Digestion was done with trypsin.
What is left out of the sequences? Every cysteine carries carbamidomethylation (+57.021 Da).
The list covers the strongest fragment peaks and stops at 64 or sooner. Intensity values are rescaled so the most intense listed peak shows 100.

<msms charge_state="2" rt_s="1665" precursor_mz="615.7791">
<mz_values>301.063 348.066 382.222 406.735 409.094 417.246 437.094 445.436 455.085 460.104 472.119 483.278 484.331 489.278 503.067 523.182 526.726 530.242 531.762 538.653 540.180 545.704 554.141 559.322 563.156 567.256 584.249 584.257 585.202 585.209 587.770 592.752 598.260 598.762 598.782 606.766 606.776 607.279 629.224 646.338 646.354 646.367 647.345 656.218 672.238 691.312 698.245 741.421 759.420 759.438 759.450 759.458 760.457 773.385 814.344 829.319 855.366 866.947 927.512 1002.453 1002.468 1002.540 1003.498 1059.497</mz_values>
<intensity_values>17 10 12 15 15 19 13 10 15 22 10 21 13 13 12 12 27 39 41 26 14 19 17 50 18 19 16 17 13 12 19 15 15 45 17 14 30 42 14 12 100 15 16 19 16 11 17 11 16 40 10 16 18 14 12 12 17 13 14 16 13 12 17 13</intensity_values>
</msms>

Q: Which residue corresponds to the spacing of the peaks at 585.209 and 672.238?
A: Delta = 87.029; match: serine (S) (residue mass 87.032).

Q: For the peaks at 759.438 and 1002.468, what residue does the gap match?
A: The spacing comes out at 243.030. That corresponds to tyrosine (Y) with phosphorylation, residue mass 243.030.

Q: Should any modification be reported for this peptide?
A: Yes, as follows: phosphorylation on Y4.

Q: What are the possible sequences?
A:
1. GNGY[+79.9663]ISAAELR | 99%

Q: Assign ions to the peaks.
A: y6 646.354 | y5 559.322 | precursor-H2O^2+i 607.279 | y7 759.438 | precursor-H2O^2 606.776 | y3 417.246 | b6 672.238 | y9 1059.497 | y8 1002.468 | b5 585.209 | y7-H2O 741.421 | b4 472.119

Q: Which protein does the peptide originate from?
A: Calmodulin-1 (CALM1, P0DP23), residues 97 to 107.

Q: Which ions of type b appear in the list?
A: b4, b5 and b6.

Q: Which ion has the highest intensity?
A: The m/z 646.354 peak is y6, meaning the last 6 residues (SAAELR), charge 1+.